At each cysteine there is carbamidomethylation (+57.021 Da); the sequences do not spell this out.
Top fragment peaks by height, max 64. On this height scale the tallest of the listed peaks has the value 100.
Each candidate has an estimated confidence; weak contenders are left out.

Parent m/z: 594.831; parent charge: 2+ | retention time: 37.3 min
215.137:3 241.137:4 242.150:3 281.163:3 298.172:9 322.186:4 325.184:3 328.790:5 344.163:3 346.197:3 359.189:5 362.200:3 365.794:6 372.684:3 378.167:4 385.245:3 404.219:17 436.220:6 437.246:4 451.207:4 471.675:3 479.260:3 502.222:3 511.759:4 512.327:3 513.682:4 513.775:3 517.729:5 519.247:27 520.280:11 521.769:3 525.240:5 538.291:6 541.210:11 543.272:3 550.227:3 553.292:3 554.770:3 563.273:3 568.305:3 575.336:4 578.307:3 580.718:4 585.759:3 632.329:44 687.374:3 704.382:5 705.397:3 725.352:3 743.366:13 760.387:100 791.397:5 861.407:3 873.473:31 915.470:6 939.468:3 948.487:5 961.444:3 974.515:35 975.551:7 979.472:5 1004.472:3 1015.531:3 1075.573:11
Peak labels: 215.137 b2, 242.150 internal-LQ, 298.172 b3-H2O, 404.219 y3, 437.246 y7^2, 479.260 y8-NH3^2, 502.222 y4-NH3, 519.247 y4, 538.291 y9^2, 632.329 y5, 743.366 y6-NH3, 760.387 y6, 873.473 y7, 974.515 y8, 1075.573 y9
Possible identities:
- LTTLQLDTQR, very strong, 99%
Calculated monoisotopic mass: 1187.6510 Da | Explained intensity: 61% | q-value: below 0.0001 | Neutral mass: 1187.647 Da | Order taken from the database: T8-R10

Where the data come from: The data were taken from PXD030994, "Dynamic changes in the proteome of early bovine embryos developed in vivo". In terms of species, the sample is from Bos taurus. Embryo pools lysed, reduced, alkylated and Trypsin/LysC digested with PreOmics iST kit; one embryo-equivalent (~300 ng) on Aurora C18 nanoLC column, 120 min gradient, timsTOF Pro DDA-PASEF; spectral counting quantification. Enzyme used for proteolysis: trypsin. Instrument: timsTOF Pro.